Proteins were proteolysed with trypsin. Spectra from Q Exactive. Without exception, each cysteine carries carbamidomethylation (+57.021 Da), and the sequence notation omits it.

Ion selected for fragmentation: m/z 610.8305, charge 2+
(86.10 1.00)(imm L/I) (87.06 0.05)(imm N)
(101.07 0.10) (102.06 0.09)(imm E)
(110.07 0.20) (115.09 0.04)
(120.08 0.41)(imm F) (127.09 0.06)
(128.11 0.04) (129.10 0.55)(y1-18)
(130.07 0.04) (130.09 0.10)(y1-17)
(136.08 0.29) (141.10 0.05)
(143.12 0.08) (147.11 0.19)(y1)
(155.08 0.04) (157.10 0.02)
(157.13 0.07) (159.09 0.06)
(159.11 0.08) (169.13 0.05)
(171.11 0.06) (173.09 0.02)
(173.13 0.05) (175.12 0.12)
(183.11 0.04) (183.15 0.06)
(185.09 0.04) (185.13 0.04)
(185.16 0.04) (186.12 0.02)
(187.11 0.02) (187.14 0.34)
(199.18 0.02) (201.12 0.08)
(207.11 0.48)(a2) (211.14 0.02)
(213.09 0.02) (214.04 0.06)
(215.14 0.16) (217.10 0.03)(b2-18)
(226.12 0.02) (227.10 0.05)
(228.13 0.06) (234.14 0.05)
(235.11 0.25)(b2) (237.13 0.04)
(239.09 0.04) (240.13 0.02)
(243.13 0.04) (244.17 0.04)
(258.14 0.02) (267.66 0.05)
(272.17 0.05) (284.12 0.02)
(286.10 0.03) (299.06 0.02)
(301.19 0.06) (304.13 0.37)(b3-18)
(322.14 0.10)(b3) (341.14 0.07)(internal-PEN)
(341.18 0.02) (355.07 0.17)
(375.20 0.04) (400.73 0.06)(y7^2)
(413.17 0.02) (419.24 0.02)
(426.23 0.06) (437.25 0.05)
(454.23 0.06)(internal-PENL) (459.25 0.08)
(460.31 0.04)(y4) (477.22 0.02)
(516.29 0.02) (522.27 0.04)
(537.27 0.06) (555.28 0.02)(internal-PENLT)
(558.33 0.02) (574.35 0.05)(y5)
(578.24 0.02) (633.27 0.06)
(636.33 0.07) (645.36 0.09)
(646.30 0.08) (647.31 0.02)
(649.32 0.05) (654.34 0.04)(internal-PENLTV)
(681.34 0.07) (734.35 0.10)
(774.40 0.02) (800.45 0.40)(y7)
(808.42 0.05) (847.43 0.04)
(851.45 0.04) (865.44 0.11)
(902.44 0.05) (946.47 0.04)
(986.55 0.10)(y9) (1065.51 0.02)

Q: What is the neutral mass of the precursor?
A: Computed: 1219.646 Da. Method: (m/z − 1.00728) × 2.

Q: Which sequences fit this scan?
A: SFSVPENLTVK (99%)

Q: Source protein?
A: Ubiquitin-like domain-containing protein (DPMN_147778, A0A9D4F9M2), residues 78 to 88.

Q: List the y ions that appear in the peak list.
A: y1, y4, y5, y7 and y9.

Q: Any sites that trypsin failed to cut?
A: Zero.